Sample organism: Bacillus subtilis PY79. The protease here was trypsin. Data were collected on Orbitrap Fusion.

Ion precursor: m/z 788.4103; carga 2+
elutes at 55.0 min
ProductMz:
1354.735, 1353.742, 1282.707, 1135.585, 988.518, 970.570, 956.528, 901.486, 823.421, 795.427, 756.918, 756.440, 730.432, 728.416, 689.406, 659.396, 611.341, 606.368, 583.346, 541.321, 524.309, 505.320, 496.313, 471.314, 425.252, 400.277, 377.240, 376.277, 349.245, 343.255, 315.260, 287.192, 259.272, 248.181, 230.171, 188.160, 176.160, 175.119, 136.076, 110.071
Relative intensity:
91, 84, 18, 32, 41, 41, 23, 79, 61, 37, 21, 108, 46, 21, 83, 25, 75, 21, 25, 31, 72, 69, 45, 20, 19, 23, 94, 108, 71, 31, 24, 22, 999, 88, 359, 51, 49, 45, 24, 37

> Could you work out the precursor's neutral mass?
The value is 1574.806 Da, the product of (m/z − 1.00728) and 2.

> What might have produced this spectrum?
[TMT6plex]-FFSPDM[Oxidation]TEK[TMT6plex], 99%

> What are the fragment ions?
- tag ion, 230.171
- a1, 349.245
- y1, 376.277
- b1, 377.240
- a2, 496.313
- y2, 505.320
- b2, 524.309
- a3, 583.346
- y3, 606.368
- b3, 611.341
- y4-CH4SO, 689.406
- a5, 795.427
- b5, 823.421
- y6-CH4SO, 901.486
- y7-CH4SO, 988.518
- y8-CH4SO, 1135.585

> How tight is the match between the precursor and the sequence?
Since the calculated m/z is 788.4101, the error works out to +0.3 ppm.